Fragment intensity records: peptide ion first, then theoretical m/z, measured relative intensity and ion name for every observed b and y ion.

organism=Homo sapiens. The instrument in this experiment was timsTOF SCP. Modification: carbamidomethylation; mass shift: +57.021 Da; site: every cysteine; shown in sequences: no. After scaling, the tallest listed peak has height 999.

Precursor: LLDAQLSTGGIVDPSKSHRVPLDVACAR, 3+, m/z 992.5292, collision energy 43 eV
246.156 637 y2
342.202 927 b3
477.224 594 y4
541.298 680 b5
576.292 449 y5
654.382 362 b6
842.462 999 b8
846.952 652 y15 2+
899.483 420 b9
901.456 362 y8
953.999 709 y17 2+

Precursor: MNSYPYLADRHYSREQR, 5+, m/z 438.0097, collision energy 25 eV
246.091 999 b2
333.123 546 b3
432.220 658 y3
566.292 452 y8 2+
675.353 666 y5

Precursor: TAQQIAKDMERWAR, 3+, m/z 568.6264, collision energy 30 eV
294.672 598 y4 2+
301.151 647 b3
371.216 459 b7 2+
424.713 941 y6 2+
429.209 459 b4
432.235 188 y3
482.227 631 y7 2+
542.293 761 b5
546.274 516 y8 2+
581.793 999 y9 2+
588.336 74 y4
638.335 524 y10 2+
702.364 655 y11 2+
729.862 631 b12 2+
766.394 418 y12 2+
801.912 581 y13 2+
848.420 369 y6

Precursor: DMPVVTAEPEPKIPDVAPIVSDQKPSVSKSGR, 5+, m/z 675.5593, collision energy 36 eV
247.075 762 b2
319.172 473 y3
443.196 789 b4
447.267 460 y4
534.299 697 y5
537.307 486 y10 2+
638.336 723 y12 2+
687.870 959 y13 2+
720.400 789 y7
792.939 657 y15 2+
817.453 828 y8
859.937 118 b16 2+
945.548 579 y9
1040.573 999 y20 2+
1073.606 776 y10
1374.734 526 y13

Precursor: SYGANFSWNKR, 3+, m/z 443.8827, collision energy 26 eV
303.214 323 y2
345.688 866 y5 2+
417.257 580 y3
419.222 904 y6 2+
476.243 999 y7 2+
540.273 771 y9 2+
603.336 628 y4
690.368 533 y5
837.437 542 y6

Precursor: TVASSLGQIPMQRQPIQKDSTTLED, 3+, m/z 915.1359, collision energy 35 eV
272.160 907 b3
359.193 618 b4
446.225 999 b5
559.309 907 b6
616.330 289 b7
744.389 539 b8
829.921 683 y14 2+
857.473 368 b9
908.421 250 y8
918.493 145 b17 2+
943.967 579 y16 2+
1093.050 907 y19 2+
1149.563 552 y10
1193.108 460 y21 2+

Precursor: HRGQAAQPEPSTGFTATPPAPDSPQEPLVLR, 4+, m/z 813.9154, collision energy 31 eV
299.208 384 y5 2+
375.194 993 b7 2+
387.271 577 y3
423.720 640 b8 2+
476.285 275 y8 2+
479.247 384 b4
488.241 468 b9 2+
500.355 378 y4
519.801 301 y9 2+
550.284 269 b5
577.314 371 y10 2+
580.284 384 b11 2+
597.408 557 y5
621.322 269 b6
625.841 999 y11 2+
630.808 263 b12 2+
659.318 205 b13 2+
661.359 455 y12 2+
726.451 384 y6
732.853 416 b14 2+
749.380 903 b7
758.412 525 y14 2+
808.936 359 y15 2+
818.895 352 b16 2+
854.509 269 y7
869.419 544 b17 2+
917.945 723 b18 2+
951.562 487 y8
966.472 58 b19 2+
975.476 570 b9
1001.990 314 b20 2+
1072.528 147 b10
1108.030 288 b22 2+
1151.546 634 b23 2+
1153.621 166 y10
1250.674 333 y11
1252.637 282 y24 2+
1464.698 147 b14
1515.817 301 y14

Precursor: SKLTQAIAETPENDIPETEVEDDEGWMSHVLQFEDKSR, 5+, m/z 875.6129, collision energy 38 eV
262.151 529 y2
329.218 487 b3
390.246 649 y3
391.196 658 y6 2+
407.245 760 b8 2+
430.266 495 b4
471.766 324 b9 2+
505.273 196 y4
522.290 572 b10 2+
558.325 316 b5
561.301 333 y9 2+
629.362 999 b6
629.831 478 y10 2+
634.315 230 y5
635.338 811 b12 2+
673.347 734 y11 2+
692.359 768 b13 2+
738.867 632 y12 2+
742.446 802 b7
749.873 743 b14 2+
781.384 256 y6
806.415 85 b15 2+
813.483 649 b8
831.906 282 y13 2+
860.417 401 y14 2+
909.442 367 y7
919.463 230 b17 2+
924.939 444 y15 2+
942.525 350 b9
982.452 196 y16 2+
1022.527 376 y8
1039.965 188 y17 2+
1043.573 546 b10
1104.487 282 y18 2+
1121.595 239 y9
1154.021 179 y19 2+
1258.654 77 y10
1269.066 418 y21 2+
1345.686 333 y11
1498.738 273 b14

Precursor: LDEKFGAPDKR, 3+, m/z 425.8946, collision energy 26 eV
303.214 954 y2
418.241 618 y3
515.294 270 y4
581.796 707 y10 2+
586.331 460 y5
643.352 999 y6
790.421 573 y7

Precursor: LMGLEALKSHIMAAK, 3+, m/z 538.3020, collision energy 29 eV
289.187 629 y3
302.153 220 b3
420.228 689 y4
443.252 999 y8 2+
499.794 400 y9 2+
533.312 450 y5
535.313 390 y10 2+
540.797 569 b10 2+
599.834 260 y11 2+
615.317 280 b6
670.370 340 y6
684.887 509 y13 2+
750.407 220 y14 2+
757.403 110 y7
856.496 599 b8
885.497 200 y8
998.582 380 y9
1069.619 519 y10
1080.587 430 b10

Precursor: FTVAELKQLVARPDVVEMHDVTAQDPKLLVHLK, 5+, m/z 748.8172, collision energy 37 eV
348.192 438 b3
397.256 464 y3
419.229 271 b4
425.797 999 y7 2+
474.324 979 y8 2+
496.324 309 y4
548.271 458 b5
609.408 180 y5
631.385 232 y11 2+
661.356 135 b6
681.909 632 y12 2+
722.492 870 y6
731.443 219 y13 2+
784.943 425 b14 2+
789.451 638 b7
850.587 638 y7
947.640 135 y8
1014.053 496 b18 2+

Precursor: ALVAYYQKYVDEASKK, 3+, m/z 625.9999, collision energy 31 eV
275.208 514 y2
284.197 999 b3
355.234 580 b4
362.240 536 y3
388.711 573 y7 2+
433.277 184 y4
518.297 507 b5
534.290 448 y9 2+
562.320 330 y5
677.346 661 y6
679.851 793 y11 2+
761.383 558 y12 2+
776.415 433 y7
796.901 529 y13 2+
801.396 191 b14 2+
846.436 551 y14 2+
902.978 330 y15 2+
939.478 184 y8
1358.695 154 y11

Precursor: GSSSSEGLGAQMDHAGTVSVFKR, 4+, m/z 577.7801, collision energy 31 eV
303.214 520 y2
406.157 437 b5
450.282 646 y3
535.199 411 b6
549.351 512 y4
551.312 546 y10 2+
592.221 411 b7
608.825 747 y11 2+
636.383 999 y5
674.346 319 y12 2+
705.305 76 b8
708.296 445 b15 2+
735.451 252 y6
738.375 579 y13 2+
773.893 537 y14 2+
802.404 823 y15 2+
836.499 201 y7
858.946 168 y16 2+
887.457 495 y17 2+
893.520 798 y8
964.557 160 y9
1101.616 84 y10